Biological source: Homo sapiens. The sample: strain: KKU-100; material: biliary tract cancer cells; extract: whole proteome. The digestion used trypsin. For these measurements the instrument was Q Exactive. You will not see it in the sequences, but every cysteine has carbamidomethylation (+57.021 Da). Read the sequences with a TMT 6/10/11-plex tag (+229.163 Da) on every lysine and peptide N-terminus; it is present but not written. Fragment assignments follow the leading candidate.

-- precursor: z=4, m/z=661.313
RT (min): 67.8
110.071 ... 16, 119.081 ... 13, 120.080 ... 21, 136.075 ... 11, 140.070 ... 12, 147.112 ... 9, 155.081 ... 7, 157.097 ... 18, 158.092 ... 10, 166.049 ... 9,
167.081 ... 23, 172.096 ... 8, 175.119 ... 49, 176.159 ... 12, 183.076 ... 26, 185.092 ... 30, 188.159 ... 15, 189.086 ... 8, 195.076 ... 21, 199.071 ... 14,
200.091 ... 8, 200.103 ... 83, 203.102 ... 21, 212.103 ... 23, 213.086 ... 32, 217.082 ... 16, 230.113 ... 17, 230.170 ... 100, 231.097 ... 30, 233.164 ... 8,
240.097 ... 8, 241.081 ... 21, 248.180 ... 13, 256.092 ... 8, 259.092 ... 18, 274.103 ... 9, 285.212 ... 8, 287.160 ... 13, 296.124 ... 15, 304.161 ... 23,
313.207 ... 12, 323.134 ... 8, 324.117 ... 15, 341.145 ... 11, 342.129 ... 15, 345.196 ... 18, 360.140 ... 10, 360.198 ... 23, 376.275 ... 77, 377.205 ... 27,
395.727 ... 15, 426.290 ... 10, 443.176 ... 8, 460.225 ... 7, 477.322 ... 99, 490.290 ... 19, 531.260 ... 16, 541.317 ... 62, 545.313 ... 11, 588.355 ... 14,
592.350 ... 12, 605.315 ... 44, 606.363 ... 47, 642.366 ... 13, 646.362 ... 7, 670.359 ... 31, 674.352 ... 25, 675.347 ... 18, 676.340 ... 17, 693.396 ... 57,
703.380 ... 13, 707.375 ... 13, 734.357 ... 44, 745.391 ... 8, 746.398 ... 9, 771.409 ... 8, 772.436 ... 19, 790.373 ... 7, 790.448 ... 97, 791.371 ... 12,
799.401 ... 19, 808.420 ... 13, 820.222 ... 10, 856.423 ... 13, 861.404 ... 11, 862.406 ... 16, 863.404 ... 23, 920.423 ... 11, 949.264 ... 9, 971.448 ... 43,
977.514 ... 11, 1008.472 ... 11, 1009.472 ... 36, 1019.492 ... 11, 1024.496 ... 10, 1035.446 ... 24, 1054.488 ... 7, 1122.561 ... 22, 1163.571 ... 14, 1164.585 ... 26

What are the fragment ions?
230.170  tag ion
256.092  int GDT-H2O
274.103  int GDT
342.129  int TEE-H2O
360.140  int TEE
376.275  y1
377.205  b1
395.727  y5²⁺
426.290  b2-CH4SO
477.322  y2
490.290  b2
541.317  b3-CH4SO
588.355  y3-H2O
605.315  b3
606.363  y3
670.359  b4-CH4SO
693.396  y4
734.357  b4
772.436  y5-H2O
790.448  y5
799.401  b5-CH4SO
856.423  b6-CH4SO
863.404  b5
920.423  b6
971.448  b7-CH4SO
1035.446  b7

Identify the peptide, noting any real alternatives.
M[Oxidation]LDEEGDTQTEETQPSETK (prob. 99%)

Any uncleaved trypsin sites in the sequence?
There are none.

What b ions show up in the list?
b1, b2, b3, b4, b5, b6 and b7.

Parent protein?
Eukaryotic translation initiation factor 2 subunit 2 (EIF2S2, P20042), residues 24 to 42.